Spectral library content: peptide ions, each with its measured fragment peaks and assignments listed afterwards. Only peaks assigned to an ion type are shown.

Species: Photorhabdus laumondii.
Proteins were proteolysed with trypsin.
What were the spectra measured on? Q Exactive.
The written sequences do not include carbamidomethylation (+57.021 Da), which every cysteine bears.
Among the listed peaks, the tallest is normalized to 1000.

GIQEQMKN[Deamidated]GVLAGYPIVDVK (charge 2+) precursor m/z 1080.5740
- mass_to_charge:171.113 | intensity:84 | assignment:b2
- mass_to_charge:183.149 | intensity:136 | assignment:int(PI-CO)
- mass_to_charge:211.144 | intensity:155 | assignment:int(PI)
- mass_to_charge:228.171 | intensity:58 | assignment:y2-H2O
- mass_to_charge:240.098 | intensity:28 | assignment:int(QE-H2O)
- mass_to_charge:246.181 | intensity:638 | assignment:y2
- mass_to_charge:258.108 | intensity:177 | assignment:int(QE)
- mass_to_charge:260.143 | intensity:45 | assignment:int(MK)
- mass_to_charge:299.171 | intensity:257 | assignment:b3
- mass_to_charge:310.213 | intensity:99 | assignment:int(PIV)
- mass_to_charge:361.208 | intensity:344 | assignment:y3
- mass_to_charge:368.156 | intensity:44 | assignment:int(QEQ-H2O)
- mass_to_charge:386.167 | intensity:156 | assignment:int(QEQ)
- mass_to_charge:388.202 | intensity:35 | assignment:int(QMK)
- mass_to_charge:400.220 | intensity:55 | assignment:a4
- mass_to_charge:410.202 | intensity:34 | assignment:b4-H2O
- mass_to_charge:425.239 | intensity:561 | assignment:int(PIVD)
- mass_to_charge:428.213 | intensity:177 | assignment:b4
- mass_to_charge:460.277 | intensity:309 | assignment:y4
- mass_to_charge:524.308 | intensity:123 | assignment:int(PIVDV)
- mass_to_charge:538.263 | intensity:34 | assignment:b5-H2O
- mass_to_charge:539.250 | intensity:31 | assignment:b5-NH3
- mass_to_charge:556.273 | intensity:186 | assignment:b5
- mass_to_charge:573.359 | intensity:41 | assignment:y5
- mass_to_charge:652.402 | intensity:33 | assignment:y6-H2O
- mass_to_charge:659.315 | intensity:56 | assignment:a6
- mass_to_charge:664.338 | intensity:76 | assignment:b13(2+)
- mass_to_charge:669.302 | intensity:45 | assignment:b6-H2O
- mass_to_charge:670.292 | intensity:75 | assignment:b6-NH3
- mass_to_charge:670.413 | intensity:1000 | assignment:y6
- mass_to_charge:687.312 | intensity:293 | assignment:b6
- mass_to_charge:745.870 | intensity:63 | assignment:b14(2+)
- mass_to_charge:794.394 | intensity:35 | assignment:b15(2+)
- mass_to_charge:815.409 | intensity:79 | assignment:b7
- mass_to_charge:833.478 | intensity:105 | assignment:y7
- mass_to_charge:857.964 | intensity:30 | assignment:y16-H2O(2+)
- mass_to_charge:858.460 | intensity:65 | assignment:y16-NH3(2+)
- mass_to_charge:866.970 | intensity:43 | assignment:y16(2+)
- mass_to_charge:890.499 | intensity:267 | assignment:y8
- mass_to_charge:912.427 | intensity:26 | assignment:b8-H2O
- mass_to_charge:930.435 | intensity:322 | assignment:b8
- mass_to_charge:961.536 | intensity:205 | assignment:y9
- mass_to_charge:987.011 | intensity:68 | assignment:y18-NH3(2+)
- mass_to_charge:995.521 | intensity:60 | assignment:y18(2+)
- mass_to_charge:996.021 | intensity:87 | assignment:y18(2+) 13C
- mass_to_charge:1058.529 | intensity:30 | assignment:a10
- mass_to_charge:1071.570 | intensity:70 | assignment:parent-H2O(2+)
- mass_to_charge:1072.068 | intensity:131 | assignment:parent-NH3(2+)
- mass_to_charge:1074.622 | intensity:176 | assignment:y10
- mass_to_charge:1086.525 | intensity:129 | assignment:b10
- mass_to_charge:1173.689 | intensity:62 | assignment:y11
- mass_to_charge:1174.707 | intensity:32 | assignment:y11 13C
- mass_to_charge:1199.612 | intensity:115 | assignment:b11
- mass_to_charge:1230.711 | intensity:314 | assignment:y12
- mass_to_charge:1270.649 | intensity:131 | assignment:b12
- mass_to_charge:1327.676 | intensity:148 | assignment:b13
- mass_to_charge:1345.738 | intensity:531 | assignment:y13
- mass_to_charge:1462.732 | intensity:50 | assignment:a14
- mass_to_charge:1472.730 | intensity:49 | assignment:b14-H2O
- mass_to_charge:1473.827 | intensity:220 | assignment:y14
- mass_to_charge:1490.732 | intensity:430 | assignment:b14
- mass_to_charge:1604.878 | intensity:119 | assignment:y15
- mass_to_charge:1700.868 | intensity:69 | assignment:b16
- mass_to_charge:1715.900 | intensity:34 | assignment:y16-NH3
- mass_to_charge:1799.940 | intensity:56 | assignment:b17
- mass_to_charge:1914.969 | intensity:129 | assignment:b18
Chance of being right: 0.99

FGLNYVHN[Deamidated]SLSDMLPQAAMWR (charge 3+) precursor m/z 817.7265
- mass_to_charge:175.119 | intensity:70 | assignment:y1
- mass_to_charge:198.124 | intensity:22 | assignment:int(PQ-CO)
- mass_to_charge:201.124 | intensity:21 | assignment:int(SL)
- mass_to_charge:205.098 | intensity:31 | assignment:b2
- mass_to_charge:226.119 | intensity:84 | assignment:int(PQ)
- mass_to_charge:297.156 | intensity:36 | assignment:int(PQA)
- mass_to_charge:361.199 | intensity:25 | assignment:y2
- mass_to_charge:368.194 | intensity:24 | assignment:int(PQAA)
- mass_to_charge:421.703 | intensity:44 | assignment:y7-NH3(2+)
- mass_to_charge:430.216 | intensity:312 | assignment:y7(2+)
- mass_to_charge:486.760 | intensity:16 | assignment:y8(2+)
- mass_to_charge:492.240 | intensity:34 | assignment:y3
- mass_to_charge:563.277 | intensity:70 | assignment:y4
- mass_to_charge:634.319 | intensity:160 | assignment:y5
- mass_to_charge:665.808 | intensity:49 | assignment:b12-H2O(2+)
- mass_to_charge:666.302 | intensity:40 | assignment:b12-NH3(2+)
- mass_to_charge:674.813 | intensity:179 | assignment:b12(2+)
- mass_to_charge:745.346 | intensity:31 | assignment:y6-NH3
- mass_to_charge:762.373 | intensity:108 | assignment:y6
- mass_to_charge:831.417 | intensity:33 | assignment:b7
- mass_to_charge:842.401 | intensity:34 | assignment:y7-NH3
- mass_to_charge:859.426 | intensity:1000 | assignment:y7
- mass_to_charge:946.442 | intensity:31 | assignment:b8
- mass_to_charge:972.513 | intensity:51 | assignment:y8
- mass_to_charge:1033.473 | intensity:37 | assignment:b9
- mass_to_charge:1103.554 | intensity:27 | assignment:y9
- mass_to_charge:1146.559 | intensity:30 | assignment:b10
- mass_to_charge:1201.553 | intensity:27 | assignment:y10-NH3
- mass_to_charge:1218.574 | intensity:18 | assignment:y10
- mass_to_charge:1348.620 | intensity:150 | assignment:b12
- mass_to_charge:1451.669 | intensity:18 | assignment:a13
- mass_to_charge:1479.659 | intensity:112 | assignment:b13
- mass_to_charge:1564.748 | intensity:23 | assignment:a14
- mass_to_charge:1592.748 | intensity:85 | assignment:b14
Chance of being right: 0.90
Competing matches: FGLN[Deamidated]YVHNSLSDMLPQAAMWR - 0.10

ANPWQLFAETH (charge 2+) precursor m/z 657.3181
- mass_to_charge:101.071 | intensity:75 | assignment:Imm-Q
- mass_to_charge:102.056 | intensity:57 | assignment:Imm-E
- mass_to_charge:110.072 | intensity:340 | assignment:Imm-H
- mass_to_charge:120.081 | intensity:245 | assignment:Imm-F
- mass_to_charge:156.077 | intensity:942 | assignment:y1
- mass_to_charge:158.093 | intensity:108 | assignment:a2
- mass_to_charge:159.092 | intensity:201 | assignment:Imm-W
- mass_to_charge:169.061 | intensity:290 | assignment:b2-NH3
- mass_to_charge:186.088 | intensity:629 | assignment:b2
- mass_to_charge:187.088 | intensity:38 | assignment:b2 13C
- mass_to_charge:201.087 | intensity:36 | assignment:int(AE)
- mass_to_charge:219.113 | intensity:38 | assignment:int(FA)
- mass_to_charge:239.114 | intensity:136 | assignment:y2-H2O
- mass_to_charge:242.150 | intensity:56 | assignment:int(QL)
- mass_to_charge:255.146 | intensity:100 | assignment:a3
- mass_to_charge:256.145 | intensity:878 | assignment:int(PW-CO)
- mass_to_charge:257.125 | intensity:655 | assignment:y2
- mass_to_charge:266.114 | intensity:109 | assignment:b3-NH3
- mass_to_charge:283.141 | intensity:145 | assignment:b3
- mass_to_charge:284.140 | intensity:1000 | assignment:int(PW)
- mass_to_charge:302.135 | intensity:38 | assignment:int(AET)
- mass_to_charge:315.145 | intensity:126 | assignment:int(WQ)
- mass_to_charge:332.196 | intensity:36 | assignment:int(LFA)
- mass_to_charge:348.154 | intensity:37 | assignment:int(FAE)
- mass_to_charge:368.157 | intensity:104 | assignment:y3-H2O
- mass_to_charge:386.167 | intensity:233 | assignment:y3
- mass_to_charge:412.198 | intensity:767 | assignment:int(PWQ)
- mass_to_charge:428.225 | intensity:35 | assignment:int(WQL)
- mass_to_charge:439.194 | intensity:40 | assignment:y4-H2O
- mass_to_charge:441.225 | intensity:70 | assignment:a4
- mass_to_charge:449.202 | intensity:41 | assignment:int(FAET)
- mass_to_charge:452.194 | intensity:74 | assignment:b4-NH3
- mass_to_charge:457.205 | intensity:420 | assignment:y4
- mass_to_charge:469.221 | intensity:68 | assignment:b4
- mass_to_charge:507.741 | intensity:57 | assignment:y8-NH3(2+)
- mass_to_charge:516.247 | intensity:70 | assignment:y8(2+)
- mass_to_charge:525.282 | intensity:194 | assignment:int(PWQL)
- mass_to_charge:555.770 | intensity:39 | assignment:y9-H2O(2+)
- mass_to_charge:556.267 | intensity:126 | assignment:y9-NH3(2+)
- mass_to_charge:564.778 | intensity:754 | assignment:y9(2+)
- mass_to_charge:580.252 | intensity:69 | assignment:b5-NH3
- mass_to_charge:586.262 | intensity:56 | assignment:y5-H2O
- mass_to_charge:597.283 | intensity:38 | assignment:b5
- mass_to_charge:604.273 | intensity:621 | assignment:y5
- mass_to_charge:605.268 | intensity:135 | assignment:y5 13C
- mass_to_charge:672.346 | intensity:108 | assignment:int(PWQLF)
- mass_to_charge:699.353 | intensity:47 | assignment:y6-H2O
- mass_to_charge:717.358 | intensity:672 | assignment:y6
- mass_to_charge:743.388 | intensity:63 | assignment:int(PWQLFA)
- mass_to_charge:827.406 | intensity:207 | assignment:y7-H2O
- mass_to_charge:828.392 | intensity:550 | assignment:y7-NH3
- mass_to_charge:845.416 | intensity:548 | assignment:y7
- mass_to_charge:1013.479 | intensity:34 | assignment:y8-H2O
- mass_to_charge:1031.496 | intensity:327 | assignment:y8
- mass_to_charge:1128.546 | intensity:247 | assignment:y9
Chance of being right: 0.99

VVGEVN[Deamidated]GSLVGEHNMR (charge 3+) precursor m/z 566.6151
- mass_to_charge:129.103 | intensity:84 | assignment:int(VG-CO)
- mass_to_charge:157.098 | intensity:40 | assignment:int(VG)
- mass_to_charge:159.077 | intensity:77 | assignment:int(GE-CO)
- mass_to_charge:171.149 | intensity:1000 | assignment:a2
- mass_to_charge:173.129 | intensity:15 | assignment:int(SL-CO)
- mass_to_charge:175.119 | intensity:76 | assignment:y1
- mass_to_charge:183.113 | intensity:24 | assignment:int(SL-H2O)
- mass_to_charge:187.072 | intensity:260 | assignment:int(GE)
- mass_to_charge:199.144 | intensity:320 | assignment:b2
- mass_to_charge:201.124 | intensity:48 | assignment:int(SL)
- mass_to_charge:215.103 | intensity:14 | assignment:int(VN[Deamidated])
- mass_to_charge:229.119 | intensity:20 | assignment:int(EV)
- mass_to_charge:240.135 | intensity:33 | assignment:int(GSL-H2O)
- mass_to_charge:242.077 | intensity:36 | assignment:int(N[Deamidated]GS-H2O)
- mass_to_charge:256.166 | intensity:88 | assignment:b3
- mass_to_charge:258.145 | intensity:44 | assignment:int(GSL)
- mass_to_charge:260.088 | intensity:68 | assignment:int(N[Deamidated]GS)
- mass_to_charge:272.124 | intensity:21 | assignment:int(VN[Deamidated]G)
- mass_to_charge:279.134 | intensity:14 | assignment:y4(2+)
- mass_to_charge:286.140 | intensity:162 | assignment:int(VGE)
- mass_to_charge:306.160 | intensity:41 | assignment:y2
- mass_to_charge:357.214 | intensity:67 | assignment:a4
- mass_to_charge:359.157 | intensity:13 | assignment:int(VN[Deamidated]GS)
- mass_to_charge:372.167 | intensity:40 | assignment:y6(2+)
- mass_to_charge:373.172 | intensity:69 | assignment:int(N[Deamidated]GSL)
- mass_to_charge:385.208 | intensity:77 | assignment:b4
- mass_to_charge:401.167 | intensity:17 | assignment:int(GEVN[Deamidated])
- mass_to_charge:420.203 | intensity:64 | assignment:y3
- mass_to_charge:421.701 | intensity:70 | assignment:y7(2+)
- mass_to_charge:478.245 | intensity:30 | assignment:y8(2+)
- mass_to_charge:521.760 | intensity:44 | assignment:y9(2+)
- mass_to_charge:550.270 | intensity:165 | assignment:y10(2+)
- mass_to_charge:557.262 | intensity:156 | assignment:y4
- mass_to_charge:598.777 | intensity:44 | assignment:y11-H2O(2+)
- mass_to_charge:607.784 | intensity:311 | assignment:y11(2+)
- mass_to_charge:648.311 | intensity:31 | assignment:y12-H2O(2+)
- mass_to_charge:657.318 | intensity:207 | assignment:y12(2+)
- mass_to_charge:686.306 | intensity:65 | assignment:y5
- mass_to_charge:712.834 | intensity:21 | assignment:y13-H2O(2+)
- mass_to_charge:721.834 | intensity:15 | assignment:y13(2+)
- mass_to_charge:722.340 | intensity:16 | assignment:y13(2+) 13C
- mass_to_charge:726.299 | intensity:27 | assignment:y6-NH3
- mass_to_charge:741.344 | intensity:47 | assignment:y14-H2O(2+)
- mass_to_charge:741.844 | intensity:49 | assignment:y14-NH3(2+)
- mass_to_charge:743.326 | intensity:734 | assignment:y6
- mass_to_charge:750.350 | intensity:192 | assignment:y14(2+)
- mass_to_charge:799.887 | intensity:28 | assignment:y15(2+)
- mass_to_charge:842.394 | intensity:340 | assignment:y7
- mass_to_charge:1042.512 | intensity:88 | assignment:y9
- mass_to_charge:1099.533 | intensity:90 | assignment:y10
- mass_to_charge:1196.550 | intensity:21 | assignment:y11-H2O
- mass_to_charge:1214.562 | intensity:282 | assignment:y11
- mass_to_charge:1313.628 | intensity:29 | assignment:y12
Chance of being right: 0.99

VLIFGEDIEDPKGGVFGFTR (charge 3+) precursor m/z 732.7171
- mass_to_charge:175.119 | intensity:102 | assignment:y1
- mass_to_charge:185.165 | intensity:777 | assignment:a2
- mass_to_charge:187.072 | intensity:36 | assignment:int(GE)
- mass_to_charge:199.181 | intensity:92 | assignment:int(LI-CO)
- mass_to_charge:201.124 | intensity:69 | assignment:int(DI-CO)
- mass_to_charge:205.098 | intensity:32 | assignment:int(FG)
- mass_to_charge:213.160 | intensity:935 | assignment:b2
- mass_to_charge:226.155 | intensity:95 | assignment:int(PK)
- mass_to_charge:227.176 | intensity:47 | assignment:int(LI)
- mass_to_charge:229.118 | intensity:48 | assignment:int(DI)
- mass_to_charge:233.165 | intensity:170 | assignment:int(IF-CO)
- mass_to_charge:245.077 | intensity:40 | assignment:int(ED)
- mass_to_charge:261.160 | intensity:74 | assignment:int(IF)
- mass_to_charge:276.166 | intensity:27 | assignment:y2
- mass_to_charge:302.098 | intensity:100 | assignment:int(GED)
- mass_to_charge:318.181 | intensity:31 | assignment:int(IFG)
- mass_to_charge:326.244 | intensity:154 | assignment:b3
- mass_to_charge:334.140 | intensity:51 | assignment:int(FGE)
- mass_to_charge:358.161 | intensity:48 | assignment:int(EDI)
- mass_to_charge:415.181 | intensity:57 | assignment:int(GEDI)
- mass_to_charge:449.167 | intensity:131 | assignment:int(FGED)
- mass_to_charge:480.259 | intensity:58 | assignment:y4
- mass_to_charge:484.770 | intensity:46 | assignment:y9(2+)
- mass_to_charge:533.296 | intensity:376 | assignment:y10(2+)
- mass_to_charge:590.810 | intensity:41 | assignment:y11(2+)
- mass_to_charge:627.328 | intensity:88 | assignment:y5
- mass_to_charge:655.332 | intensity:49 | assignment:y12(2+)
- mass_to_charge:711.874 | intensity:102 | assignment:y13(2+)
- mass_to_charge:769.386 | intensity:118 | assignment:y14(2+)
- mass_to_charge:774.410 | intensity:31 | assignment:b7
- mass_to_charge:783.417 | intensity:66 | assignment:y7
- mass_to_charge:833.908 | intensity:73 | assignment:y15(2+)
- mass_to_charge:840.437 | intensity:302 | assignment:y8
- mass_to_charge:862.419 | intensity:568 | assignment:y16(2+)
- mass_to_charge:927.448 | intensity:38 | assignment:y17-NH3(2+)
- mass_to_charge:935.954 | intensity:709 | assignment:y17(2+)
- mass_to_charge:968.531 | intensity:52 | assignment:y9
- mass_to_charge:992.497 | intensity:336 | assignment:y18(2+)
- mass_to_charge:1049.037 | intensity:30 | assignment:y19(2+)
- mass_to_charge:1049.544 | intensity:45 | assignment:y19(2+) 13C
- mass_to_charge:1065.585 | intensity:1000 | assignment:y10
- mass_to_charge:1162.606 | intensity:23 | assignment:y11-H2O
- mass_to_charge:1180.613 | intensity:158 | assignment:y11
- mass_to_charge:1309.660 | intensity:143 | assignment:y12
- mass_to_charge:1422.742 | intensity:29 | assignment:y13
- mass_to_charge:1537.772 | intensity:26 | assignment:y14
Chance of being right: 0.99

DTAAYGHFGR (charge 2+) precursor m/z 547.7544
- mass_to_charge:88.040 | intensity:49 | assignment:a1
- mass_to_charge:110.072 | intensity:160 | assignment:Imm-H
- mass_to_charge:112.087 | intensity:30 | assignment:Imm-R-NH3
- mass_to_charge:115.087 | intensity:65 | assignment:int(AA-CO)
- mass_to_charge:120.081 | intensity:19 | assignment:Imm-F
- mass_to_charge:136.076 | intensity:262 | assignment:Imm-Y
- mass_to_charge:143.082 | intensity:65 | assignment:int(AA)
- mass_to_charge:145.097 | intensity:57 | assignment:int(TA-CO)
- mass_to_charge:155.081 | intensity:20 | assignment:int(TA-H2O)
- mass_to_charge:167.094 | intensity:22 | assignment:int(GH-CO)
- mass_to_charge:173.092 | intensity:78 | assignment:int(TA)
- mass_to_charge:175.119 | intensity:152 | assignment:y1
- mass_to_charge:189.087 | intensity:529 | assignment:a2
- mass_to_charge:195.088 | intensity:46 | assignment:int(GH)
- mass_to_charge:199.072 | intensity:712 | assignment:b2-H2O
- mass_to_charge:207.113 | intensity:71 | assignment:int(AY-CO)
- mass_to_charge:217.082 | intensity:428 | assignment:b2
- mass_to_charge:226.119 | intensity:19 | assignment:int(TAA-H2O)
- mass_to_charge:232.141 | intensity:173 | assignment:y2
- mass_to_charge:235.108 | intensity:18 | assignment:int(AY)
- mass_to_charge:244.129 | intensity:50 | assignment:int(TAA)
- mass_to_charge:270.109 | intensity:964 | assignment:b3-H2O
- mass_to_charge:287.148 | intensity:121 | assignment:y5(2+)
- mass_to_charge:288.119 | intensity:630 | assignment:b3
- mass_to_charge:331.162 | intensity:20 | assignment:a4
- mass_to_charge:341.145 | intensity:53 | assignment:b4-H2O
- mass_to_charge:342.155 | intensity:26 | assignment:int(GHF)
- mass_to_charge:358.151 | intensity:44 | assignment:int(YGH)
- mass_to_charge:359.156 | intensity:330 | assignment:b4
- mass_to_charge:362.181 | intensity:22 | assignment:y3-NH3
- mass_to_charge:368.680 | intensity:358 | assignment:y6(2+)
- mass_to_charge:379.209 | intensity:228 | assignment:y3
- mass_to_charge:404.199 | intensity:297 | assignment:y7(2+)
- mass_to_charge:429.188 | intensity:20 | assignment:int(AYGH)
- mass_to_charge:439.718 | intensity:356 | assignment:y8(2+)
- mass_to_charge:490.241 | intensity:102 | assignment:y9(2+)
- mass_to_charge:499.243 | intensity:21 | assignment:y4-NH3
- mass_to_charge:516.268 | intensity:212 | assignment:y4
- mass_to_charge:538.749 | intensity:86 | assignment:parent-H2O(2+)
- mass_to_charge:556.263 | intensity:37 | assignment:y5-NH3
- mass_to_charge:573.290 | intensity:1000 | assignment:y5
- mass_to_charge:688.310 | intensity:22 | assignment:a7
- mass_to_charge:716.303 | intensity:24 | assignment:b7
- mass_to_charge:719.328 | intensity:42 | assignment:y6-NH3
- mass_to_charge:736.353 | intensity:952 | assignment:y6
- mass_to_charge:790.364 | intensity:27 | assignment:y7-NH3
- mass_to_charge:807.390 | intensity:682 | assignment:y7
- mass_to_charge:861.402 | intensity:25 | assignment:y8-NH3
- mass_to_charge:878.427 | intensity:470 | assignment:y8
Chance of being right: 0.99